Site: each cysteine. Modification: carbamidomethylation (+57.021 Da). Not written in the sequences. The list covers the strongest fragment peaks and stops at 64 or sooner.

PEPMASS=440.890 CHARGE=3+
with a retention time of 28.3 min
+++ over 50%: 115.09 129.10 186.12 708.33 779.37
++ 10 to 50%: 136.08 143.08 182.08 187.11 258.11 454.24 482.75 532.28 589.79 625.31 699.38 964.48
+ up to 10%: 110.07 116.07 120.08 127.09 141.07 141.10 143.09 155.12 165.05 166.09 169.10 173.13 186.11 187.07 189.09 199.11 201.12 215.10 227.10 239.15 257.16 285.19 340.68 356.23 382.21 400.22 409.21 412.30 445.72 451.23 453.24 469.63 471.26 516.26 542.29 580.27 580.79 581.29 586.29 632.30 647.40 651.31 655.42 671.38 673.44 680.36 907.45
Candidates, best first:
* AADVGKAGAEREF (confidence 99%)
Modifications: none
Theoretical neutral mass: 1319.6470 Da
Explained intensity: 72%
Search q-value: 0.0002
Protein: ADP/ATP translocase 2 (SLC25A5, P05141)
Position in protein: 142-154
Neutral mass: 1319.648 Da
Fragment assignments:
mz,ion
115.09,a_2
120.08,immonium F
143.08,b_2
166.09,y_1
186.12,int(GK)
187.07,int(AD)
187.11,int(DV-CO)
215.10,int(DV)
257.16,int(GKA)
258.11,b_3
285.19,int(VGK)
356.23,int(VGKA)
400.22,int(DVGK)
445.72,y_8-NH3++
451.23,y_3
454.24,y_8++
482.75,y_9++
532.28,y_10++
542.29,b_6
580.27,y_4
580.79,y_11-H2O++
581.29,y_11-NH3++
589.79,y_11++
625.31,y_12++
651.31,y_5
708.33,y_6
779.37,y_7
964.48,y_9

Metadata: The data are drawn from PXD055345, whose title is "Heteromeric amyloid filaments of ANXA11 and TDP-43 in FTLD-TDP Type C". Derived from Homo sapiens. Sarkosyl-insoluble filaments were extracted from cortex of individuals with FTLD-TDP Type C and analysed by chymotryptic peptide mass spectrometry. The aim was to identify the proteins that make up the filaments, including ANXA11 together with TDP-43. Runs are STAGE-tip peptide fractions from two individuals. Conditions of this sample: material: prefrontal cortex, sarkosyl-insoluble filament extract; clinical group: FTLD-TDP type C; extract: sarkosyl-insoluble, chymotrypsin digest; fraction: 2. Proteolytic enzyme: chymotrypsin. The instrument in this experiment was Q Exactive Plus; ions were fragmented by HCD.